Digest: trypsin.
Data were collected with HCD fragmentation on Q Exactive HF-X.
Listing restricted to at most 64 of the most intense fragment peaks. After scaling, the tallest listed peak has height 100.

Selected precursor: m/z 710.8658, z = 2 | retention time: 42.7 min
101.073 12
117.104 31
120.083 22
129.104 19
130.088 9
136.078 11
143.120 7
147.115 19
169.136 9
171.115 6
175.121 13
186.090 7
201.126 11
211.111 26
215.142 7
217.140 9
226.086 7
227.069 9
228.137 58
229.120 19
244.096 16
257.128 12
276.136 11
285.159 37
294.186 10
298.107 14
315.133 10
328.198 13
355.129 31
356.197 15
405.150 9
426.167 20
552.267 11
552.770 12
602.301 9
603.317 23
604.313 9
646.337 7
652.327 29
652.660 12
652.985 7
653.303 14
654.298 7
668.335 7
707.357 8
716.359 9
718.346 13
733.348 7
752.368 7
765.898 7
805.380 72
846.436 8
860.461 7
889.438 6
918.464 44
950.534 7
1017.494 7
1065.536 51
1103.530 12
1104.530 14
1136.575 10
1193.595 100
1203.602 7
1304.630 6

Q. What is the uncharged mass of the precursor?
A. First m/z − 1.00728, then × 2: 1419.717 Da.

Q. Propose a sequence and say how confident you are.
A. VQGAFISDAEVER
P(correct): 99%
Next best: none found

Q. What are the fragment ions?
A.
y11	1193.595
y7	805.380
b2	228.137
y9	1065.536
y8	918.464
b3	285.159
y12-H2O++	652.327
b2-NH3	211.111
y5	603.317
imm(F)	120.083
internal-EV	229.120
b4	356.197
y1	175.121
y6	718.346
internal-QGA	257.128
imm(Q)	101.073
internal-IS	201.126
internal-GAF	276.136
y10	1136.575
internal-QG	186.090
y12-NH3	1304.630

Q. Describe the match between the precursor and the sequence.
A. m/z calculated: 710.8570. Resulting error: +12.4 ppm.

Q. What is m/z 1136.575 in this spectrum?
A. That's y10 at m/z 1136.575, in other words the last 10 residues (AFISDAEVER), charge 1+.

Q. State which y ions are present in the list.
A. y1, y5, y6, y7, y8, y9, y10 and y11.